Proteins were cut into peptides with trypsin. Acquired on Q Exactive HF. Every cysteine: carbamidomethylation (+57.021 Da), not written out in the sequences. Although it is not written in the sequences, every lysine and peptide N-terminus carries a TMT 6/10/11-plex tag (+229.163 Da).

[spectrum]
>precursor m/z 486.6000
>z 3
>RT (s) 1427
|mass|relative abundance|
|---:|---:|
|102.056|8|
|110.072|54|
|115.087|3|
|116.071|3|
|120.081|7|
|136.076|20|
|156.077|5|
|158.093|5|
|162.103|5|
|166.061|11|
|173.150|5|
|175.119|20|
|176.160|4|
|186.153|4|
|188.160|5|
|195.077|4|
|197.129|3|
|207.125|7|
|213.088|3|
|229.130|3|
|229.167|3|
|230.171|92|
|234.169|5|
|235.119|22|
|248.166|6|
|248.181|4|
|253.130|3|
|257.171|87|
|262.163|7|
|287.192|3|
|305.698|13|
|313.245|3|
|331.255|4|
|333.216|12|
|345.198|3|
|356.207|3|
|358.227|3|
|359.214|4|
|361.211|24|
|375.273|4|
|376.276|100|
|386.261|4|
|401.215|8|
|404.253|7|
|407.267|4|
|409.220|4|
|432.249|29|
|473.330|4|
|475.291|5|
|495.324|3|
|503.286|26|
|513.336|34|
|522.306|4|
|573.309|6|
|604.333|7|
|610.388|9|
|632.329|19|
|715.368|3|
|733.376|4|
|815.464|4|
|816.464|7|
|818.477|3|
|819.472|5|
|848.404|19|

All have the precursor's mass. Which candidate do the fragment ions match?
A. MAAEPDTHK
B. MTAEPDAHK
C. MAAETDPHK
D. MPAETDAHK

Answer: C (MAAETDPHK). Ion matches (b and y): 7 for A, 4 for B, 11 for C and 4 for D.

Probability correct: 0.99
Identified fragments: 376.276 is y1 | 513.336 is y2 | 257.171 is y2++ | 610.388 is y3 | 305.698 is y3++ | 361.211 is b1 | 432.249 is b2 | 503.286 is b3 | 632.329 is b4 | 733.376 is b5 | 848.404 is b6 | 495.324 is y2-H2O | 715.368 is b5-H2O | 333.216 is a1 | 404.253 is a2 | 475.291 is a3 | 604.333 is a4 | 207.125 is int. PH-CO | 213.088 is int. DP | 235.119 is int. PH | 102.056 is Imm-E | 110.072 is Imm-H | 230.171 is whole tag